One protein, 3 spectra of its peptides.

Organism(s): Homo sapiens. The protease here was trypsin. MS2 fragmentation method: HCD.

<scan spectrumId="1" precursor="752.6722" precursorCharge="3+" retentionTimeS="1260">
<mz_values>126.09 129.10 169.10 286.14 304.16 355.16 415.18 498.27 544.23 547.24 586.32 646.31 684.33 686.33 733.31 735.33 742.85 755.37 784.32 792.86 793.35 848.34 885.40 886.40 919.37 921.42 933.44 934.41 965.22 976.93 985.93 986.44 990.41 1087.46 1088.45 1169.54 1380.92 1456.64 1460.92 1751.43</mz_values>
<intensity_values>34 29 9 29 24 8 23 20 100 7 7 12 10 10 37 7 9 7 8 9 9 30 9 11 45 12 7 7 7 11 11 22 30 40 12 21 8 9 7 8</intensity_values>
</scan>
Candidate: [Acetyl]-DKEAGEKPSGGAPAADGEQDER
Chance of being right: 99%
Assignments:
169.10 int. AP
286.14 b2
304.16 y2
415.18 b3
544.23 y10^2
547.24 y4
733.31 y6
792.86 y16^2
848.34 y7
919.37 y8
921.42 y19^2
976.93 b20^2
985.93 y20^2
986.44 y20^2 M+1
990.41 y9
1087.46 y10
1169.54 b12
1456.64 y15

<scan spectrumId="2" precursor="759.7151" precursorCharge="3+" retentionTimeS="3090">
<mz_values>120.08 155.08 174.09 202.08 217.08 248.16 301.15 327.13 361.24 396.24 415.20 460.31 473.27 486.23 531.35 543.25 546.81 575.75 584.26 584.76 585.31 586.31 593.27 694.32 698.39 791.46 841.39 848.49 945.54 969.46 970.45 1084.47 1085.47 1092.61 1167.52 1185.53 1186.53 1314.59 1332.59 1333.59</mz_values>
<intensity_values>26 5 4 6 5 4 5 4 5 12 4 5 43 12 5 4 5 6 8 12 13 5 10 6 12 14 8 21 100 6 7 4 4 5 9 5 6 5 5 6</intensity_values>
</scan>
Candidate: NSVQHQFQDTFPGPYAVLTK
Chance of being right: 99%
Assignments:
120.08 imm. F
155.08 int. PG
174.09 a2
202.08 b2
217.08 int. DT
248.16 y2
301.15 b3
361.24 y3
396.24 y7^2
415.20 int. PGPY
460.31 y4
473.27 y9^2
486.23 int. PGPYA
531.35 y5
546.81 y10^2
584.26 b10-H2O^2
584.76 b10-NH3^2
593.27 b10^2
791.46 y7
841.39 b7
848.49 y8
945.54 y9
969.46 b8
1084.47 b9
1085.47 b9 M+1
1092.61 y10
1167.52 b10-H2O
1185.53 b10
1186.53 b10 M+1
1314.59 b11-H2O
1332.59 b11
1333.59 b11 M+1

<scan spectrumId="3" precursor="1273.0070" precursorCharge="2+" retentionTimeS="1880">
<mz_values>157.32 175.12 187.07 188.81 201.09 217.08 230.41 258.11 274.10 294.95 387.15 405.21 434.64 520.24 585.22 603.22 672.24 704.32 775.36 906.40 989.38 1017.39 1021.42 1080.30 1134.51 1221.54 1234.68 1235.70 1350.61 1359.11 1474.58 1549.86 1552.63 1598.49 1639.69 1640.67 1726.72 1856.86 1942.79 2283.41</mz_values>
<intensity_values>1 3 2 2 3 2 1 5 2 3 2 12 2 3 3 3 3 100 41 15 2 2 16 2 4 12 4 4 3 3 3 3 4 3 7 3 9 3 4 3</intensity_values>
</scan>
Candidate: SEGEAESESSDSESLDMAPSDTER
Chance of being right: 99%
Assignments:
175.12 y1
187.07 int. EG
201.09 int. EA
217.08 b2
258.11 int. GEA
274.10 b3
387.15 int. EGEA
405.21 y3
520.24 y4
585.22 b6-H2O
603.22 b6
672.24 b7-H2O
704.32 y6
775.36 y7
906.40 y8
1021.42 y9
1134.51 y10
1221.54 y11
1552.63 y14
1639.69 y15
1726.72 y16
1942.79 y18

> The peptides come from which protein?
H2.0-like homeobox protein (HLX, Q14774).

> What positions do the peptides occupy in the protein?
NSVQHQFQDTFPGPYAVLTK (246-265), DKEAGEKPSGGAPAADGEQDER (344-365), SEGEAESESSDSESLDMAPSDTER (370-393).

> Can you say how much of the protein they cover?
They cover 14% of the protein, 66 of its 488 residues.